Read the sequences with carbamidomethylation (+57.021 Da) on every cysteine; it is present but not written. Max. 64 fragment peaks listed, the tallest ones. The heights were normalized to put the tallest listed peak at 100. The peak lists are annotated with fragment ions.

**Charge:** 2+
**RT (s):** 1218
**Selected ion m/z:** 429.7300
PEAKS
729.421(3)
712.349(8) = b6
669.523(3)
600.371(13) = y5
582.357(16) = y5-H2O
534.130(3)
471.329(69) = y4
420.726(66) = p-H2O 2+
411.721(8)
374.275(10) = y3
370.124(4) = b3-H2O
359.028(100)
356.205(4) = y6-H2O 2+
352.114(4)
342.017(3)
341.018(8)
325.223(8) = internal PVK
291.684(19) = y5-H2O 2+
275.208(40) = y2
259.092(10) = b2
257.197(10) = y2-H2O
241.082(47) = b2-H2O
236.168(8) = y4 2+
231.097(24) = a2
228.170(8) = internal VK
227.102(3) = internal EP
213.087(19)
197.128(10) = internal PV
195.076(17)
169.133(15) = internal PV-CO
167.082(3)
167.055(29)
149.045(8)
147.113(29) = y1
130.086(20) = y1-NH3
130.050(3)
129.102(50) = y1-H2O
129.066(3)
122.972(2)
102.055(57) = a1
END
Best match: EEEPVKK
Est. probability: 99%
Modifications: none
Elemental formula: C37H63N9O14
Calculated mass: 857.4494 Da
Precursor mass error: -4.7 ppm
Backbone bonds with an ion: 5 of 6
Measured neutral mass: 857.445 Da

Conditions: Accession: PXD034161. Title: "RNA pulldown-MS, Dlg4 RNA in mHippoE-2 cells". The biological material was derived from Mus musculus. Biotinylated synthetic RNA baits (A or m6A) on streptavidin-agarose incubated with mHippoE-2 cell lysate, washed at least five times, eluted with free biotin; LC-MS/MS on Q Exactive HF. The sample: strain: mHippoE-2; material: hippocampal cell line lysate; extract: RNA pulldown, streptavidin-agarose, biotin elution. Protease: trypsin. Instrument = Q Exactive HF.